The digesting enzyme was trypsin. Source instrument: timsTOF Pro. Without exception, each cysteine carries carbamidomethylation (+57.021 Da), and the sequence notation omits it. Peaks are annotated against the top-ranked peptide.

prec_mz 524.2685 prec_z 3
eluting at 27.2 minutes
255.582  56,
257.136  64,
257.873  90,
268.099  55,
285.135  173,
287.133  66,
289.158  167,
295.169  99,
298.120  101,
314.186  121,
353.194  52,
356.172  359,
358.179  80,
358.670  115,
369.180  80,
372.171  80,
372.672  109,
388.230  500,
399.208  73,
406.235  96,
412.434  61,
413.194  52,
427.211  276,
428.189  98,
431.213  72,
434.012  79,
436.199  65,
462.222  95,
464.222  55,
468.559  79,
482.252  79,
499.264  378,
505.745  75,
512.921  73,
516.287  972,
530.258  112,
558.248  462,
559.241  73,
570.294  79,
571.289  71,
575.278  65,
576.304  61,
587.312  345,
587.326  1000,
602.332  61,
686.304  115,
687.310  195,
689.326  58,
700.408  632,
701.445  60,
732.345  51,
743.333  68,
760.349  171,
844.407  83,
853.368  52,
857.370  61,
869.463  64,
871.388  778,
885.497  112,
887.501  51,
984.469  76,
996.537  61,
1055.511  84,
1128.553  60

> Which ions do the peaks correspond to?
257.136 a2
285.135 b2
289.158 y3
356.172 b3
372.171 b7^2
388.230 y4
427.211 b4
436.199 b8^2
499.264 y5-NH3
516.287 y5
530.258 a5
558.248 b5
570.294 y6-NH3
587.326 y6
686.304 b6
700.408 y7
743.333 b7
853.368 b8-H2O
871.388 b8
885.497 y9
984.469 b9
996.537 y10-NH3
1055.511 b10

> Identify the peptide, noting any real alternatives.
{"FHAAMQGQLAQVGGR": "almost certain, 99%"}

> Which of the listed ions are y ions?
y3, y4, y5, y6, y7 and y9.

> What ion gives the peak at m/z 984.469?
For m/z 984.469, the assignment is b9: the first 9 residues (FHAAMQGQL), charge 1+.

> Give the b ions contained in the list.
b2, b3, b4, b5, b6, b7, b8, b9 and b10.

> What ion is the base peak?
m/z 587.326 is y6: the last 6 residues (AQVGGR), charge 1+.